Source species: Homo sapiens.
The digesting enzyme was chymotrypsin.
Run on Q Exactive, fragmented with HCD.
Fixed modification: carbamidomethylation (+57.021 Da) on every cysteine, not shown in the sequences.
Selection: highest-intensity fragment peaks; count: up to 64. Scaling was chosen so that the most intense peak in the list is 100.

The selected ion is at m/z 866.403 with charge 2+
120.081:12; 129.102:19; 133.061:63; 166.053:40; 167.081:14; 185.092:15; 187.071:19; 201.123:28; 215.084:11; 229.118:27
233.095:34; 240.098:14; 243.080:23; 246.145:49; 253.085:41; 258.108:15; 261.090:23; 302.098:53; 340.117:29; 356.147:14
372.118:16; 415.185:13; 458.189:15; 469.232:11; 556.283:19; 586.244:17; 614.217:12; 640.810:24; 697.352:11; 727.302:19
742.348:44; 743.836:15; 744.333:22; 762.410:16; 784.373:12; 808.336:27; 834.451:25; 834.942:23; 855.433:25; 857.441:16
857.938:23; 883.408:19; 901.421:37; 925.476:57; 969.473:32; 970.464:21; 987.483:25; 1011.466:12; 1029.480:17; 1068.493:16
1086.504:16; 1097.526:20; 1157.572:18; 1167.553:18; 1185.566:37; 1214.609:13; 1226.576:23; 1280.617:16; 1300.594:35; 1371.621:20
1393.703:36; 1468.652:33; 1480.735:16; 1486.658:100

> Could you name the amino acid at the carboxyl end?
N, asparagine.

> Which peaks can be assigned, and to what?
y1 +N	133.06
y2 +I	246.15
y9	987.48
y11 +NL	1214.61
b2 +EM	261.09
b7	901.42
b8 +Q	1029.48
b9 +G	1086.50
b10 +V	1185.57
b11 +D	1300.59
b12 +A	1371.62
b13 +D	1486.66
b13²⁺	743.84
y2-NH3	229.12
y4-NH3	415.19
y9-H2O	969.47
y9-NH3	970.46
b2-H2O	243.08
b3-H2O	372.12
b5-H2O	614.22
b6-H2O	727.30
b7-H2O	883.41
b8-H2O	1011.47
b9-H2O	1068.49
b10-H2O	1167.55
b13-H2O	1468.65
a2	233.10
a10	1157.57
int(DA)	187.07
int(EQ-H2O)	240.10
int(EQ)	258.11
int(DAD)	302.10
b13²⁺+i	744.33

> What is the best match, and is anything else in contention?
{"EMEQNLRQGVDADIN": 0.99}

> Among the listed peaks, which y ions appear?
y1, y2, y9 and y11.

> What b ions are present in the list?
b2, b7, b8, b9, b10, b11, b12 and b13.

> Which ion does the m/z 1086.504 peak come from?
The signal at m/z 1086.504 corresponds to b9, namely the first 9 residues (EMEQNLRQG), charge 1+.

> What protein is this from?
Keratin, type I cytoskeletal 9 (KRT9, P35527), residues 244 to 258.